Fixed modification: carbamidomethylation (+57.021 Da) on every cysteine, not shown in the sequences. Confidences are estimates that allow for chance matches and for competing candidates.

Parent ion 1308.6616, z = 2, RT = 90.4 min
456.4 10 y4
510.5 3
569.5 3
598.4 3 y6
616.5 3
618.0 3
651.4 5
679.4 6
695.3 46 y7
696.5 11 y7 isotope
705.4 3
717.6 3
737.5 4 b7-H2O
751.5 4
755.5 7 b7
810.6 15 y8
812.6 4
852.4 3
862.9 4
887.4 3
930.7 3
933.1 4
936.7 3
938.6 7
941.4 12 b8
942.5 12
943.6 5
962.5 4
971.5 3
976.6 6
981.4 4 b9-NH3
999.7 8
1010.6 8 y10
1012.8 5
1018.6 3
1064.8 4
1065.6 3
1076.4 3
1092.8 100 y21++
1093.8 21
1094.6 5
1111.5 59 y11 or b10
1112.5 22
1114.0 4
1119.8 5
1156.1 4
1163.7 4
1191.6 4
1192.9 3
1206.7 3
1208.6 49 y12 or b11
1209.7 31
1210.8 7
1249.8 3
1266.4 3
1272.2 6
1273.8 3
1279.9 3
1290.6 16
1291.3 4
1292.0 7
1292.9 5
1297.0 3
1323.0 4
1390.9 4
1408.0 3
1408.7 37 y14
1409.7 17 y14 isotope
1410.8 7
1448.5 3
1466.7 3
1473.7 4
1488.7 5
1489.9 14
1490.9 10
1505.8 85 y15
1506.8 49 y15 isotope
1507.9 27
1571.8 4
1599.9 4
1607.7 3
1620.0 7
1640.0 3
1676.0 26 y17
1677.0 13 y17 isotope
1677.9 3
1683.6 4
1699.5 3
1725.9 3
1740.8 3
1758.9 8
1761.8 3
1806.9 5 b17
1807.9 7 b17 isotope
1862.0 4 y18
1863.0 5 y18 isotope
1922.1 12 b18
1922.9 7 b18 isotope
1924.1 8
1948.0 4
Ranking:
  TAMEPPQWGLPSLPTTVDPAAPSPR (prob. 99%)
Modifications: none
Formula: C117H182N30O36S
Calculated mass: 2615.3054 Da
Mass error: +1.3 ppm
Explained intensity: 58%
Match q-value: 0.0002
Organism: Myxococcus xanthus
Neutral mass: 2615.309 Da
Stretches of unproven order: T1-E4, P5-Q7, G9-L10, S12-T15, T16-V17, P22-R25

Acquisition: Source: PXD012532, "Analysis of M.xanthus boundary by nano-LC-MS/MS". This sample is of Myxococcus xanthus DK 1622 origin. The sample: strain: DK1622; material: colony cells from interaction zone; medium: CTT agar (1.5%); pairing: wild type with wild type (non-boundary); genotype: wild type. The enzyme used for digestion was trypsin. Mass spectrometer: LTQ Orbitrap Velos. Fragmentation method: CID. The fragment scans are low resolution (about ±0.5 m/z).